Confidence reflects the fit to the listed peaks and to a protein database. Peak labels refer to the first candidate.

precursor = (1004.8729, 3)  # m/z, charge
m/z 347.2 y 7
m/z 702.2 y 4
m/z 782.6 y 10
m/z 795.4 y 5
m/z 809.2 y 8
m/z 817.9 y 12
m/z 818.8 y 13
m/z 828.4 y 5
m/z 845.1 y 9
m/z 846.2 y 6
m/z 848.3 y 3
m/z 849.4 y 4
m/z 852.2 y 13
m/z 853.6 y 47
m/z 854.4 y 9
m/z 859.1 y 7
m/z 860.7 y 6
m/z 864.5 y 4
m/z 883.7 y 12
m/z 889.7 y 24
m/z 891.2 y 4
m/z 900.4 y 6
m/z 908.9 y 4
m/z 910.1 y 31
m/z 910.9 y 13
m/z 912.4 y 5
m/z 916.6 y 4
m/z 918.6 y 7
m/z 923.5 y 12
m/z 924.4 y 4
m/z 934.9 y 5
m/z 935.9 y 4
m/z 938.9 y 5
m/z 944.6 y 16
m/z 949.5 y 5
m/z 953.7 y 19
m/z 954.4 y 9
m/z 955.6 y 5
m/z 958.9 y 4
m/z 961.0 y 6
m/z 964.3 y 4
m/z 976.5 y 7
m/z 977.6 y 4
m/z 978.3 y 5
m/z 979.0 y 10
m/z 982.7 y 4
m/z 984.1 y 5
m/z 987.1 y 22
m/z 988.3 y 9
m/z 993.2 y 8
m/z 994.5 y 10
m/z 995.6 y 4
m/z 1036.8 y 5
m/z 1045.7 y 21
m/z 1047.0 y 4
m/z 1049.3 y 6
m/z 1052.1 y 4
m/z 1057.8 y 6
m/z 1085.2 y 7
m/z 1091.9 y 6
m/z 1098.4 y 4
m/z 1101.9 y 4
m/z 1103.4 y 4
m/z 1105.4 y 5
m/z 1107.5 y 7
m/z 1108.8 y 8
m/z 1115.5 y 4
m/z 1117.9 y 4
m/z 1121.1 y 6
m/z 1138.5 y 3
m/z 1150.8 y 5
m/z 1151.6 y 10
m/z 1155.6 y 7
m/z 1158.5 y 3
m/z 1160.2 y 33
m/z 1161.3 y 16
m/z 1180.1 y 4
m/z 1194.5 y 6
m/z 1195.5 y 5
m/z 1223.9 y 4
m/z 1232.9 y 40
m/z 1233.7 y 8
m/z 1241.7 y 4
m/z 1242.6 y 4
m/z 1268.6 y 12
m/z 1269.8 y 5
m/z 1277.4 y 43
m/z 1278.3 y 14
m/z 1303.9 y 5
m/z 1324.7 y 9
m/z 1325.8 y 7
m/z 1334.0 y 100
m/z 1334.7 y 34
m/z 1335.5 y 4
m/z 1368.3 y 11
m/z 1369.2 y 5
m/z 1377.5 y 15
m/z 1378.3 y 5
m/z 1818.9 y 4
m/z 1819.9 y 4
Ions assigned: y(3) 347.2, y(7) 795.4, y(8) 923.5, y(9) 994.5, y(10) 1107.5, y(11) 1194.5, b(6) 860.7, b(13)++ 782.6, b(14)++ 817.9, b(15)++ 853.6, b(16) 1818.9, b(16)++ 910.1, b(17)++ 953.7, b(19)++ 1045.7, b(21)++ 1160.2, b(22)++ 1241.7, b(23)++ 1277.4, b(24)++ 1334.0, b(25)++ 1377.5, b(14)-H2O++ 809.2, b(17)-H2O++ 944.6, b(22)-H2O++ 1232.9, b(24)-H2O++ 1324.7, b(25)-H2O++ 1368.3, b(23)-H2O++ or b(23)-NH3++ 1268.6, y(8) isotope 924.4, y(9) isotope 995.6, y(11) isotope 1195.5, b(16) isotope 1819.9
Match: [TMTpro]-VVAQGTGSTTDLEAALSIAQTYALSQL
Posterior probability: 90%
Molecular formula: C125[13C]7H219N31[15N]2O46
Calculated monoisotopic mass: 3011.5988 Da
Mass error: -0.6 ppm
Explained intensity: 50%
Bonds covered: 14 of 26
Protein: Alanine--tRNA ligase, mitochondrial (AARS2, Q5JTZ9)
Location: 959-985
Species: Homo sapiens
Neutral mass: 3011.597 Da

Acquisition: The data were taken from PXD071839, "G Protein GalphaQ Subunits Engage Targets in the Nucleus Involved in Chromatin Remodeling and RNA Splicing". The sample is from Homo sapiens. Protease for the digest: trypsin. MS/MS on Orbitrap Fusion, fragmentation by CID. Fragments were measured at unit resolution, so match them within 0.5 m/z.